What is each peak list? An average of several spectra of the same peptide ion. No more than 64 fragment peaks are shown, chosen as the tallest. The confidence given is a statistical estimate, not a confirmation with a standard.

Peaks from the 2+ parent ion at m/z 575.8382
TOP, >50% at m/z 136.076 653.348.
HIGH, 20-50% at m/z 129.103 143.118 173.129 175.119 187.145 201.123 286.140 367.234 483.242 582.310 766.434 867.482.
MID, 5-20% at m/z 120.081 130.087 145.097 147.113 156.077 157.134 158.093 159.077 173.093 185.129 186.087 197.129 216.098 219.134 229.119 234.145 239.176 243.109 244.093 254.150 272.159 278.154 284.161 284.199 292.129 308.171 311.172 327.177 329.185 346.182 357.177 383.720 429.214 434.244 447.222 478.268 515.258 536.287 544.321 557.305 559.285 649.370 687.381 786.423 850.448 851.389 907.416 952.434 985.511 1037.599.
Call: IGLTIAVHNGR (prob. 99%)
Modifications: none
Molecular formula: C50H87N17O14
Protein: Small ribosomal subunit protein uS19 (rpsS, P0A7U3)
Protein positions: 45-55
Protein's organism: Escherichia coli
Order taken from the database: G2-L3, N9-G10
Peaks accounted for:
653.348	y6
766.434	y7
867.482	y8
483.242	y4
582.310	y5
367.234	b4-H2O
175.119	y1
143.118	a2
272.159	int GLT
254.150	int GLT-H2O
1037.599	y10
850.448	y8-NH3
346.182	y3
157.134	int IA-CO
185.129	int IA
434.244	y8++
383.720	y7++
284.199	b3
158.093	y1-NH3
327.177	y6++
308.171	int AVH

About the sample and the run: The sample was prepared from Escherichia coli. Peptide fragmentation: HCD.